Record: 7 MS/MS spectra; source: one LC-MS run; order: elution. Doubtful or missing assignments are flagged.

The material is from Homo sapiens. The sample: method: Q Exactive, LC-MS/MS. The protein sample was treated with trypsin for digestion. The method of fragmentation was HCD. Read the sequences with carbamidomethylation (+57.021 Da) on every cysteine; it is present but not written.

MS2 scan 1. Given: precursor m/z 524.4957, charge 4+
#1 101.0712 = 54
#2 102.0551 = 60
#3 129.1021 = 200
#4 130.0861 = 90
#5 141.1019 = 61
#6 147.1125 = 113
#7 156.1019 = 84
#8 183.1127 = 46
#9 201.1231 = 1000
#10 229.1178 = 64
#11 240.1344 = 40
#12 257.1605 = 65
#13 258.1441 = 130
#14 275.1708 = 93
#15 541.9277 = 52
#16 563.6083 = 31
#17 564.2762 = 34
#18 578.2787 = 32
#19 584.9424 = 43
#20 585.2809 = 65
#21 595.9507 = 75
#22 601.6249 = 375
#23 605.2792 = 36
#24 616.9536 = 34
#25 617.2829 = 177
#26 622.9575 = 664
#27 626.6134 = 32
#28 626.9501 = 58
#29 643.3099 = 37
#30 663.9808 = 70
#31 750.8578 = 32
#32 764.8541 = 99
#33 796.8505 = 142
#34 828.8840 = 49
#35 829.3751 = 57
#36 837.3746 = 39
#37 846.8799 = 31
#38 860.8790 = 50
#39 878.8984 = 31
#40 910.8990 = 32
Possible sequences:
1) DINEM(ox)RKEREEASSEQK 85%
Elemental formula: C82H139N27O35S
Taxon: Homo sapiens
Annotated peaks:
mz,ion
101.0712,imm. Q
102.0551,imm. E
129.1021,y1-18
130.0861,y1-17
147.1125,y1
201.1231,a2
229.1178,b2
257.1605,y2-18
258.1441,y2-17
275.1708,y2
541.9277,y13(3+)
578.2787,y5
584.9424,y14(3+)
585.2809,y14(3+) 13C
622.9575,y15(3+)
837.3746,b14-18(2+)
910.8990,b15(2+)

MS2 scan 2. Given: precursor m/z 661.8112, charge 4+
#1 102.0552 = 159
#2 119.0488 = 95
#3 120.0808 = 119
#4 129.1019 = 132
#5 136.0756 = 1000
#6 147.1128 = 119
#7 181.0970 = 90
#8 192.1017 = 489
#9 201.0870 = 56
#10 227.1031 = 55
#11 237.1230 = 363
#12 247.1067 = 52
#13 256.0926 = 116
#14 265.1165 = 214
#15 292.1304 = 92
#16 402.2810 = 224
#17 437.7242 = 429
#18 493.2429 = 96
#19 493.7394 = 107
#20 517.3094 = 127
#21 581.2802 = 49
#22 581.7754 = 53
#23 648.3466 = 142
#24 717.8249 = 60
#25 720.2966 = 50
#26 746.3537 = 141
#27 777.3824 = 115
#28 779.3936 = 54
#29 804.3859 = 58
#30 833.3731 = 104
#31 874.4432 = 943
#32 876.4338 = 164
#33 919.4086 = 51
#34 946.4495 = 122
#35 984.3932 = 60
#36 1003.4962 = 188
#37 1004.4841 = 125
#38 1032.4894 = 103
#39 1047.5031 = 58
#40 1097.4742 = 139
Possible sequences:
1) YTSEMRSELLGTDSAEPEMDVRK 99%
Elemental formula: C109H178N30O42S2
Taxon: Homo sapiens
Annotated peaks:
mz,ion
102.0552,imm. E
129.1019,y1-18
136.0756,imm. Y
147.1128,y1
201.0870,AE internal
227.1031,EP internal
237.1230,a2
247.1067,b2-18
265.1165,b2
402.2810,y3
437.7242,y7(2+)
493.2429,y8-18(2+)
493.7394,y8-17(2+)
517.3094,y4
581.2802,y10(2+)
648.3466,y5
717.8249,y13(2+)
777.3824,y6
833.3731,b22(3+)
874.4432,y7
984.3932,b8
1003.4962,y8
1097.4742,b9

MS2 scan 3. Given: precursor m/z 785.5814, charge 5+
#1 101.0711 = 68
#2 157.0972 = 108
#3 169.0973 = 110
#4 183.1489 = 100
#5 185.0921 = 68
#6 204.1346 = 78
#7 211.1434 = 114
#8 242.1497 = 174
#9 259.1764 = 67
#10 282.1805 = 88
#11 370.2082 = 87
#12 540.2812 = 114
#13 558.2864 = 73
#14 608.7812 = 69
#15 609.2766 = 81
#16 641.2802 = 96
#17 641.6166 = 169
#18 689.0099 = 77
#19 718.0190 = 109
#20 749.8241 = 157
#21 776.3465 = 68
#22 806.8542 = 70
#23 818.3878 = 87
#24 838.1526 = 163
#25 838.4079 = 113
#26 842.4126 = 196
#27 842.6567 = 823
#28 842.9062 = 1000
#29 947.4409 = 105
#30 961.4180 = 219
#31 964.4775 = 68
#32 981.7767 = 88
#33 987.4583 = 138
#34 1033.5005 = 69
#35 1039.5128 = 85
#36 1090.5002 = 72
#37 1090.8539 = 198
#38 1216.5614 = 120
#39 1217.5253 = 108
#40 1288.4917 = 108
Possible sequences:
1) AGLQTSPPIVPLDRETQAQPPDGDHSPGN(deam)HEQSYVGK 75%
2) AGLQTSPPIVPLDRETQAQPPDGDHSPGNHEQ(deam)SYVGK 15%
Taxon: Homo sapiens
Annotated peaks (top candidate):
mz,ion
101.0711,a2
204.1346,y2
242.1497,b3
370.2082,b4
540.2812,b6-18
558.2864,b6
608.7812,y11(2+)
641.2802,y18(3+)
641.6166,y18(3+) 13C
806.8542,y15(2+)
961.4180,y18(2+)
987.4583,y27(3+)
1216.5614,y11

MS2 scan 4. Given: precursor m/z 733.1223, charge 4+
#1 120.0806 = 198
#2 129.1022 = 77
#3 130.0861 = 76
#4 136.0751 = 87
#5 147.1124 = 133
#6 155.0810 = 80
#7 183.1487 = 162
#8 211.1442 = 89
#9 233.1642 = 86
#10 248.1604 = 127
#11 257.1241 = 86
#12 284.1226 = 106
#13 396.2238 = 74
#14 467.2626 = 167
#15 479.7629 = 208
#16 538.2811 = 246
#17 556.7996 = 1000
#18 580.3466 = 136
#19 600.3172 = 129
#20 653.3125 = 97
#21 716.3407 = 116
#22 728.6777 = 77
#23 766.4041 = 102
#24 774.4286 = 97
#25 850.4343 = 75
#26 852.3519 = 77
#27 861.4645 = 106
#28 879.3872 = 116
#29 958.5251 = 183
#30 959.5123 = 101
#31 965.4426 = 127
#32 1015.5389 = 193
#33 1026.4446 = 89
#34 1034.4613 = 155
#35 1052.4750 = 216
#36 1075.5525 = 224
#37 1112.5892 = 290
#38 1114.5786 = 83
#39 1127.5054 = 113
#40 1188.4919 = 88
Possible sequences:
1) DAPLGGAAIPGGHQSGSSGLSPGPSGQELVTK 90%
Elemental formula: C124H201N37O45
Taxon: Homo sapiens
Annotated peaks:
mz,ion
129.1022,y1-18
130.0861,y1-17
147.1124,y1
155.0810,PG internal
183.1487,PL-28 internal
211.1442,PL internal
248.1604,y2
257.1241,GGAA internal
284.1226,b3
396.2238,PLGGA internal
467.2626,PLGGAA internal
479.7629,y9(2+)
556.7996,y11(2+)
600.3172,y12(2+)
766.4041,b9
774.4286,y7
861.4645,y8
958.5251,y9
1015.5389,y10
1112.5892,y11

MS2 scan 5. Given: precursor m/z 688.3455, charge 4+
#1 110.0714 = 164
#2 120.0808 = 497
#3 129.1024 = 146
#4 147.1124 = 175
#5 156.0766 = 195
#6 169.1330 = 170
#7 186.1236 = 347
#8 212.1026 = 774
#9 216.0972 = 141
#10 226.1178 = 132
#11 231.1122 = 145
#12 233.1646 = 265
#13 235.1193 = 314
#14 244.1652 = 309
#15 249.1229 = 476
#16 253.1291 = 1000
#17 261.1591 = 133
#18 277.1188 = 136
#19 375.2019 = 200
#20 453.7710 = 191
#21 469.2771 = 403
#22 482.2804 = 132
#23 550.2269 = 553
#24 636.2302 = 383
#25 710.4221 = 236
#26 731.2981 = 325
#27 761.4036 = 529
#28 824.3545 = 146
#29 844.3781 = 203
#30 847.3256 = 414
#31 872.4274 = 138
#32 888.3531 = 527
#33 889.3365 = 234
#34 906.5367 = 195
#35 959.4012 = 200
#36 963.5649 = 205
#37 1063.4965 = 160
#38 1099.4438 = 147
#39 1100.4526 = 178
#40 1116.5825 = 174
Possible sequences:
1) TREDNDLDSQVSQEGLGPVLQPQPK 90%
Elemental formula: C115H188N34O44
Taxon: Homo sapiens
Annotated peaks:
mz,ion
129.1024,y1-18
147.1124,y1
244.1652,y2
453.7710,y8(2+)
469.2771,y4
482.2804,y9(2+)
710.4221,y6
731.2981,b6
844.3781,b7
906.5367,y8
959.4012,b8
963.5649,y9
1116.5825,y21-17(2+)

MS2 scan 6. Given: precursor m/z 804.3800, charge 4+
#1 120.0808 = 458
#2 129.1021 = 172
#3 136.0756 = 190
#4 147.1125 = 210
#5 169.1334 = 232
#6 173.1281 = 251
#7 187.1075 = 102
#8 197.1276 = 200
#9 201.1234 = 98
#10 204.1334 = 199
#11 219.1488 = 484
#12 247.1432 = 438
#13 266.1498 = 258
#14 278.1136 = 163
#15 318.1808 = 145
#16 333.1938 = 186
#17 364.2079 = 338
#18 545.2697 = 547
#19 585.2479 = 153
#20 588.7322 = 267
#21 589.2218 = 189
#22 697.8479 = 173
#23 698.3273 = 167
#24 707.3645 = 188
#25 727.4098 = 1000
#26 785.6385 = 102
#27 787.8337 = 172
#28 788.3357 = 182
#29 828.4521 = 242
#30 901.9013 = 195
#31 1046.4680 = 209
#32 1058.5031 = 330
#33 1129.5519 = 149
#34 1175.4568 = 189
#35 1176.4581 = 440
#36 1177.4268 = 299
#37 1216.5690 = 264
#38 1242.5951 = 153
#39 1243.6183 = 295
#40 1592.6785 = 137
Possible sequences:
1) VDGETASDSESRAESAPLPVSADDTPEVLNR 60%
Annotated peaks:
mz,ion
187.1075,a2
364.2079,y6(2+)
585.2479,PVSADD internal
697.8479,y13-18(2+)
698.3273,y13-17(2+)
727.4098,y6
787.8337,b16-18(2+)
788.3357,b16-17(2+)
828.4521,y7
901.9013,b18(2+)
1058.5031,y9
1129.5519,y10
1216.5690,y11
1592.6785,b16

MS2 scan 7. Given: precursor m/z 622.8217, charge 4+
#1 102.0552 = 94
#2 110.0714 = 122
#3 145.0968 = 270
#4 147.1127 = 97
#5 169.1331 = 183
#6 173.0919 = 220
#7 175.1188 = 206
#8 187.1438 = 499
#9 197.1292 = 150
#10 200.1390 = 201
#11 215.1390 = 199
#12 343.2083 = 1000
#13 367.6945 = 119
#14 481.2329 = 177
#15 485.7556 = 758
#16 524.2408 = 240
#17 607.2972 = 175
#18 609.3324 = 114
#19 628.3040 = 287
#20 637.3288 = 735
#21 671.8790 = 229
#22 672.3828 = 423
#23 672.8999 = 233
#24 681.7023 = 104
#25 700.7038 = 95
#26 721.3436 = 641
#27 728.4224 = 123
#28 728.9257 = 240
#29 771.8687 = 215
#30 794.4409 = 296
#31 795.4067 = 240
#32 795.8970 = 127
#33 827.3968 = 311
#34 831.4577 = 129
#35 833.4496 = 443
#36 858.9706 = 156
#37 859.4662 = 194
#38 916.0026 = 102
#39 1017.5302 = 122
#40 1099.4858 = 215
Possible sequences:
1) HSEGLLPVITPMAGN(deam)QRVEDPAR 90%
Elemental formula: C106H174N32O35S
Taxon: Homo sapiens
Annotated peaks:
mz,ion
102.0552,imm. E
110.0714,imm. H
169.1331,PV-28 internal
175.1188,y1
187.1438,IT-28 internal
197.1292,PV internal
215.1390,IT internal
343.2083,y3
367.6945,b7(2+)
481.2329,y13(3+)
485.7556,y8(2+)
524.2408,b5
607.2972,y11(2+)
609.3324,a6
637.3288,b6
721.3436,y13(2+)
771.8687,y14(2+)
833.4496,b8